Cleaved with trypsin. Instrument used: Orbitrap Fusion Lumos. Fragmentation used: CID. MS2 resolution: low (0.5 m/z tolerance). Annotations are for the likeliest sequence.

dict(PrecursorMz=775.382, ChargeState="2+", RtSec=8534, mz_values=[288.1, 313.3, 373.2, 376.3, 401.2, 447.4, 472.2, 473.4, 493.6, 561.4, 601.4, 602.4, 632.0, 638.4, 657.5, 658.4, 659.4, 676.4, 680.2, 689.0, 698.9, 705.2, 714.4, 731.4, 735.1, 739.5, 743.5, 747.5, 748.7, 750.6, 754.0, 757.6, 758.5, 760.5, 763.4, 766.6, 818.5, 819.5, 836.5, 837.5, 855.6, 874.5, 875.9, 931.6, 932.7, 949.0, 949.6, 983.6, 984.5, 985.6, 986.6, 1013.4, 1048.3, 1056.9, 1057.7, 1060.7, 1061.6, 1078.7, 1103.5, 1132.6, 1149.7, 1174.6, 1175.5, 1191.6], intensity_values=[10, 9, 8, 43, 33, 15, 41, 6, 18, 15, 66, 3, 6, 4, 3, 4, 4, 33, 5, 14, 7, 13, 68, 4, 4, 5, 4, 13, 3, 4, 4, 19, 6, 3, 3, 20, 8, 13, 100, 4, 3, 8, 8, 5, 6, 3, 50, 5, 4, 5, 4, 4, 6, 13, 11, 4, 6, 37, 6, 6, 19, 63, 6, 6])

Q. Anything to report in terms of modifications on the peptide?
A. Yes, as follows: acetylation on the N-terminus, carbamidomethylation on C7 and a TMT 6/10/11-plex tag on K11.

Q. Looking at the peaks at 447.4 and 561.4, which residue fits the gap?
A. The separation is 114.0, consistent with asparagine (N) at residue mass 114.0.

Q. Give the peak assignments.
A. 376.3 (y1), 447.4 (y2), 561.4 (y3), 676.4 (y4), 836.5 (y5), 949.6 (y6), 1078.7 (y7), 1149.7 (y8), 632.0 (y9²⁺), 689.0 (y10²⁺), 288.1 (b2), 401.2 (b3), 472.2 (b4), 601.4 (b5), 714.4 (b6), 874.5 (b7), 1103.5 (b9), 1174.6 (b10), 658.4 (y4-H2O), 659.4 (y4-NH3), 818.5 (y5-H2O), 819.5 (y5-NH3), 931.6 (y6-H2O), 1060.7 (y7-H2O), 1061.6 (y7-NH3), 1132.6 (y8-NH3), 373.2 (a3), 766.6 (precursor-H2O²⁺), 473.4 (b4 isotope), 602.4 (b5 isotope), 837.5 (y5 isotope), 1175.5 (b10 isotope)

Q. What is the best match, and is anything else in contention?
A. (ac)-MNLAEIC(cam)DNAK(tmt)
Estimated confidence: 0.99

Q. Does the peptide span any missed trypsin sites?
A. There are none.

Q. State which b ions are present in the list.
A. b2, b3, b4, b5, b6, b7, b9 and b10.